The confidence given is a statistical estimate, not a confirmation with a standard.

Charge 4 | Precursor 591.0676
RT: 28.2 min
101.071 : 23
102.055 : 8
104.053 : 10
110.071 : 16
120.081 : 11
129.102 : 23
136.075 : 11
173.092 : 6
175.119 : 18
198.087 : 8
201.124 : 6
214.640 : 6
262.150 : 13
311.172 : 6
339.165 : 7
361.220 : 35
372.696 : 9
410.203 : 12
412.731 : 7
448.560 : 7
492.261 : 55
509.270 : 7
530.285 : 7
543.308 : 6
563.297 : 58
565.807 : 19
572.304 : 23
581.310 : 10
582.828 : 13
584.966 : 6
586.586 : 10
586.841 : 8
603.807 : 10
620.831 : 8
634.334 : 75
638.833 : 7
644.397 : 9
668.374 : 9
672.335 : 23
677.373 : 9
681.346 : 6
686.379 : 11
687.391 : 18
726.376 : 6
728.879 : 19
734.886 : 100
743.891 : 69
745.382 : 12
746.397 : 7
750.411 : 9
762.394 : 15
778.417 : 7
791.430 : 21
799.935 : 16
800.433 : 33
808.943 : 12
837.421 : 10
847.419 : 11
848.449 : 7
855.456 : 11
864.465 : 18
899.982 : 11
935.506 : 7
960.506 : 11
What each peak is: 175.12: y1, 262.15: y2, 361.22: y3, 492.26: y4, 563.30: y5, 634.33: y6, 762.39: y7, 581.31: b11++, 686.38: b13++, 743.89: b14++, 800.43: b15++, 864.47: b16++, 899.98: b17++, 935.51: b18++, 372.70: y7-H2O++, 339.17: b4-H2O, 410.20: b5-H2O, 509.27: b6-H2O, 572.30: b11-H2O++, 620.83: b12-H2O++, 677.37: b13-H2O++, 734.89: b14-H2O++, 791.43: b15-H2O++, 855.46: b16-H2O++, 102.06: a1, 101.07: Imm-Q, 104.05: Imm-M, 110.07: Imm-H
Likeliest peptide: EGGLAVIHRNNPIDIQAAMVSR (0.90)
Elemental formula: C100H169N33O31S | Precursor error: +1.3 ppm | Bond coverage: 10 of 21 | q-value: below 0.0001 | Organism: Akkermansia muciniphila | Measured neutral mass: 2360.241 Da

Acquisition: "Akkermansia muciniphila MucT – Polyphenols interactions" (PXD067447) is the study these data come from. Taxonomy: Akkermansia muciniphila ATCC BAA-835. Sample details: strain: MucT (ATCC BAA-835); material: cells; medium: basal medium; treatment: vehicle control; time: 21 h. Cleaved with trypsin. Data were collected with HCD fragmentation on Orbitrap Exploris 480.